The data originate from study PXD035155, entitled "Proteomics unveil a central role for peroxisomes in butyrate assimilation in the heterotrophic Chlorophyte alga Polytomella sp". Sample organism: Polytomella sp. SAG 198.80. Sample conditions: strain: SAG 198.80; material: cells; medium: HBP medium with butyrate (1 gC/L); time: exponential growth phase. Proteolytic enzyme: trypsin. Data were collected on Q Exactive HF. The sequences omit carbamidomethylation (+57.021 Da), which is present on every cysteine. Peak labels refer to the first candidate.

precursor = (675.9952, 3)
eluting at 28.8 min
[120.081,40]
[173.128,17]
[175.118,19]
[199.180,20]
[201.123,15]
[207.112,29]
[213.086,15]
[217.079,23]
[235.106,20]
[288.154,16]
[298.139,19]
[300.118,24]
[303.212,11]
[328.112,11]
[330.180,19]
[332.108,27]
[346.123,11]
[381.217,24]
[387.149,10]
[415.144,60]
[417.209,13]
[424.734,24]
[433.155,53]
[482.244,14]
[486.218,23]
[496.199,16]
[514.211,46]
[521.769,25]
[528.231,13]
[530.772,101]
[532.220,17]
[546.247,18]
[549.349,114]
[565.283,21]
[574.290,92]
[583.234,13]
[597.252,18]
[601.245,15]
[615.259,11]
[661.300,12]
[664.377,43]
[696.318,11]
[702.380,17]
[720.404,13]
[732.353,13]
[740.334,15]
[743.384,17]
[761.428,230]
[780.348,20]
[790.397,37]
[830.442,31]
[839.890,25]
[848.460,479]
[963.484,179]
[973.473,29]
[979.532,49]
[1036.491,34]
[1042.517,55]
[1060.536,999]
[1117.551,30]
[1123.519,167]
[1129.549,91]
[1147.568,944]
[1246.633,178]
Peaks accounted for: 120.081 = imm. F, 173.128 = int SI-CO, 175.118 = y1, 201.123 = int SI, 207.112 = a2, 213.086 = int PD, 217.079 = int SE, 235.106 = b2, 288.154 = int SIS, 300.118 = int SPD, 303.212 = y2, 328.112 = int EDT-H2O, 330.180 = b3-H2O, 332.108 = int SED, 346.123 = int EDT, 381.217 = y6(2+), 387.149 = int SPDS, 415.144 = int DSPD, 417.209 = b4-H2O, 424.734 = y7(2+), 433.155 = int SEDT, 482.244 = y8(2+), 521.769 = y9-H2O(2+), 530.772 = y9(2+), 546.247 = b5-H2O, 549.349 = y4, 565.283 = y10-H2O(2+), 574.290 = y10(2+), 664.377 = y5, 761.428 = y6, 830.442 = y7-H2O, 839.890 = y15(2+), 848.460 = y7, 963.484 = y8, 1042.517 = y9-H2O, 1060.536 = y9, 1129.549 = y10-H2O, 1147.568 = y10, 1246.633 = y11
Call: FSISEDTVSPDSPDFVKR - confident, 99%
Elemental formula: C89H136N22O32
Precursor error: -2.6 ppm
Explained intensity: 86%
Backbone bonds with an ion: 12 of 17
Neutral mass: 2024.964 Da